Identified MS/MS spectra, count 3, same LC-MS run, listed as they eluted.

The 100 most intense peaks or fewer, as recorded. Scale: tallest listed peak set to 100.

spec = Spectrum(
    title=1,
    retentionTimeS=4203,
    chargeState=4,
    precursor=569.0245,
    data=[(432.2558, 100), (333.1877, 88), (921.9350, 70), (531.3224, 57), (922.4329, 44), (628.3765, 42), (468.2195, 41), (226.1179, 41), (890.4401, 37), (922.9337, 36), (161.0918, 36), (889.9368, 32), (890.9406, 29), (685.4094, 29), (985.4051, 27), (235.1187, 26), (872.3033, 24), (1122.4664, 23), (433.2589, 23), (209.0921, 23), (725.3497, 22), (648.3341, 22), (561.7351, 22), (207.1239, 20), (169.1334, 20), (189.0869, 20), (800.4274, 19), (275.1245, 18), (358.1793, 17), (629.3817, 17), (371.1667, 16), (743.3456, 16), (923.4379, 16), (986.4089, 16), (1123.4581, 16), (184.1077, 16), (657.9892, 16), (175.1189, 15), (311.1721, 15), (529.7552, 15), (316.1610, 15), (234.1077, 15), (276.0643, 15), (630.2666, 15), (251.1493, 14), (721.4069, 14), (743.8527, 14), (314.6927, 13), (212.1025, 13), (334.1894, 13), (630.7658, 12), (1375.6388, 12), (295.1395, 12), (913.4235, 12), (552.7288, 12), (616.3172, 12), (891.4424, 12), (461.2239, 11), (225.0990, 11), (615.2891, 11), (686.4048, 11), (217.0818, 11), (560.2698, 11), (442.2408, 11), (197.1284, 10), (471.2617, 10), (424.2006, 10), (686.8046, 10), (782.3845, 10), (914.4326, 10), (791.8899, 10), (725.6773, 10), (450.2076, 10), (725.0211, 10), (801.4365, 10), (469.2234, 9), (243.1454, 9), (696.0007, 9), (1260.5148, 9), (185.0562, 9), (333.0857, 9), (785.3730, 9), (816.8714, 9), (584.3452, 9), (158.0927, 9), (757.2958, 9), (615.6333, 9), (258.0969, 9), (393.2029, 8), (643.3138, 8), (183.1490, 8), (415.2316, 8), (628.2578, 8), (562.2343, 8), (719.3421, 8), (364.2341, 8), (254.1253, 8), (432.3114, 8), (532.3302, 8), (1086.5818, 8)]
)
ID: TSNKPLM[Oxidation]IIHHLDEC[Carbamidomethyl]PHSQ (0.99)
Marked peaks: 234.11: y2, 371.17: y3, 468.22: y4, 628.26: y5, 757.30: y6, 872.30: y7, 985.41: y8, 1122.47: y9, 561.74: y9^2, 630.27: y10^2, 686.80: y11^2, 743.35: y12^2, 816.87: y13^2, 921.94: y15^2, 189.09: b2, 217.08: y2-17, 450.21: y4-18, 552.73: y9-18^2, 889.94: y15-64^2, 913.42: y15-17^2, 442.24: b8-18^2, 161.09: a2, 358.18: internal PLM[Oxidation], 364.23: internal IIH, 471.26: internal PLM[Oxidation]I, 584.35: internal PLM[Oxidation]II, 721.41: internal PLM[Oxidation]IIH, 469.22: y4 iso1, 562.23: y9^2 iso1, 630.77: y10^2 iso1, 743.85: y12^2 iso1, 890.44: y15-64^2 iso1, 890.94: y15-64^2 iso2, 891.44: y15-64^2 iso3, 922.43: y15^2 iso1, 922.93: y15^2 iso2, 923.44: y15^2 iso3, 986.41: y8 iso1

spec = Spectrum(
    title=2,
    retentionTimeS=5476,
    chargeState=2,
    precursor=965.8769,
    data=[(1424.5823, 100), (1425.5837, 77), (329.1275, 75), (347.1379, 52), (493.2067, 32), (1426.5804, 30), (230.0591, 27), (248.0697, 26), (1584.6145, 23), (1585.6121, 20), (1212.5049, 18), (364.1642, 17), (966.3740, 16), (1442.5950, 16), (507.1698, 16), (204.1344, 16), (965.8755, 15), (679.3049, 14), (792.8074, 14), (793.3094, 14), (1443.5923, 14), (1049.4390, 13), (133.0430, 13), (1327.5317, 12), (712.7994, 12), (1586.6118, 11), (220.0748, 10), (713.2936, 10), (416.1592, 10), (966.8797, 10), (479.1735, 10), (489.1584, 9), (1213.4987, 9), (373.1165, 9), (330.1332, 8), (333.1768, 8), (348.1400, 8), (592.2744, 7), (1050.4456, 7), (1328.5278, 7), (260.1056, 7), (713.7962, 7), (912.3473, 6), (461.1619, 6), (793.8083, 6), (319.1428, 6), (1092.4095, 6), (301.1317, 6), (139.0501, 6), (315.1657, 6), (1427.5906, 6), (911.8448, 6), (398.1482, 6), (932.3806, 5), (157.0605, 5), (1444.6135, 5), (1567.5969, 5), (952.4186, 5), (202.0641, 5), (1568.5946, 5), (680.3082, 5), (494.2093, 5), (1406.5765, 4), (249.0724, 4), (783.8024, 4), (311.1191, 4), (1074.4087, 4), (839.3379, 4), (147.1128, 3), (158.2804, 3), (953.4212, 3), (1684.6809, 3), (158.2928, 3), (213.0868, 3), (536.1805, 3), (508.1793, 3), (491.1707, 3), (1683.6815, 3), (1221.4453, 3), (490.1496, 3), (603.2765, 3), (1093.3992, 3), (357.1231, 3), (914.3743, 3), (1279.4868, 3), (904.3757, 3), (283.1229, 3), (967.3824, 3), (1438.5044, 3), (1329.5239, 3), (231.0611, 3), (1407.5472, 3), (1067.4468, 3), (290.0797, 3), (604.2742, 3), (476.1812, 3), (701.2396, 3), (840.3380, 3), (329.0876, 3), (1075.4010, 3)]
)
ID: C[Carbamidomethyl]SVC[Carbamidomethyl]PDYD[Dehydrated]LC[Carbamidomethyl]SVC[Carbamidomethyl]EGK (0.85); something else (0.15)
Marked peaks: 147.11: y1, 204.13: y2, 333.18: y3, 493.21: y4, 592.27: y5, 679.30: y6, 839.34: y7, 952.42: y8, 1049.44: y9, 1212.50: y10, 1327.53: y11, 1424.58: y12, 712.80: y12^2, 1584.61: y13, 792.81: y13^2, 1683.68: y14, 248.07: b2, 347.14: b3, 507.17: b4, 1092.41: b9, 315.17: y3-18, 476.18: y4-17, 1406.58: y12-18, 1407.55: y12-17, 1567.60: y13-17, 783.80: y13-18^2, 230.06: b2-18, 329.13: b3-18, 489.16: b4-18, 701.24: b6-18, 1074.41: b9-18, 133.04: a1, 220.07: a2, 319.14: a3, 479.17: a4, 965.88: precursor^2, 213.09: internal PD, 260.11: internal VC[Carbamidomethyl], 290.08: internal C[Carbamidomethyl]E, 373.12: internal C[Carbamidomethyl]PD, 536.18: internal C[Carbamidomethyl]PDY, 231.06: b2-18 iso1, 249.07: b2 iso1, 330.13: b3-18 iso1, 348.14: b3 iso1, 494.21: y4 iso1, 680.31: y6 iso1, 793.31: y13^2 iso1, 793.81: y13^2 iso2, 840.34: y7 iso1, 953.42: y8 iso1, 966.37: precursor^2 iso1, 966.88: precursor^2 iso2, 967.38: precursor^2 iso3, 1050.45: y9 iso1, 1213.50: y10 iso1, 1328.53: y11 iso1, 1329.52: y11 iso2, 1425.58: y12 iso1, 1426.58: y12 iso2, 1427.59: y12 iso3, 1568.59: y13-17 iso1, 1585.61: y13 iso1, 1586.61: y13 iso2, 1684.68: y14 iso1

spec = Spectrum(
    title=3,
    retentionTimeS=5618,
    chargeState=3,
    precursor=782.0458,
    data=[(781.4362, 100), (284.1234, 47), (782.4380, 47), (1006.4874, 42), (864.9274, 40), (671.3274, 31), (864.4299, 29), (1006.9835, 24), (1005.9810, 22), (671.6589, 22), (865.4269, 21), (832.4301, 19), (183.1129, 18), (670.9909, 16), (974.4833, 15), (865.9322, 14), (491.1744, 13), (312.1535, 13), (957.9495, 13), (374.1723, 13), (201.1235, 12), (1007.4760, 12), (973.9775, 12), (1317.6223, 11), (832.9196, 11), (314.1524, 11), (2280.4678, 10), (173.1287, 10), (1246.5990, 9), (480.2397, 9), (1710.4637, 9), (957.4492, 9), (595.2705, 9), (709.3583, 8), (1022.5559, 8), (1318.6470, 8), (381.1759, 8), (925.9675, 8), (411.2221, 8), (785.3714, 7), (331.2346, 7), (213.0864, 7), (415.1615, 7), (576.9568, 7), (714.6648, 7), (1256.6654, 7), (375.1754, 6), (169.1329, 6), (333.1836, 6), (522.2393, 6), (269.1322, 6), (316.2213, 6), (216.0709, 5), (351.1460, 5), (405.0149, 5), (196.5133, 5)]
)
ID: VTMPGEPVDVAC[Carbamidomethyl]GVDHM[Oxidation]VTLAK via the M+2 peak (0.90)
Marked peaks: 331.23: y3, 1246.60: y11, 1317.62: y12, 864.43: y16^2, 957.45: y18^2, 1005.98: y19^2, 670.99: y19^3, 201.12: b2, 832.43: y16-64^2, 183.11: b2-18, 314.15: b3-18, 173.13: a2, 284.12: internal PGE, 312.15: internal PVD, 381.18: internal PGEP, 411.22: internal PVDV, 415.16: internal MPGE, 595.27: internal PGEPVD, 671.33: y19^3 iso1, 671.66: y19^3 iso2, 864.93: y16^2 iso1, 865.43: y16^2 iso2, 865.93: y16^2 iso3, 957.95: y18^2 iso1, 1006.49: y19^2 iso1, 1006.98: y19^2 iso2

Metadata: Material from Homo sapiens was analysed. Conditions of this sample: material: cell line lysate, R-catcher-enriched proteins; treatment: R-catcher pull-down (N-terminal arginylation binder); extract: whole-protein tryptic digest, high-pH RPLC fractionated; fraction: high-pH fraction 07. The digest was prepared with trypsin. The instrument was Q Exactive, and the fragmentation method was HCD.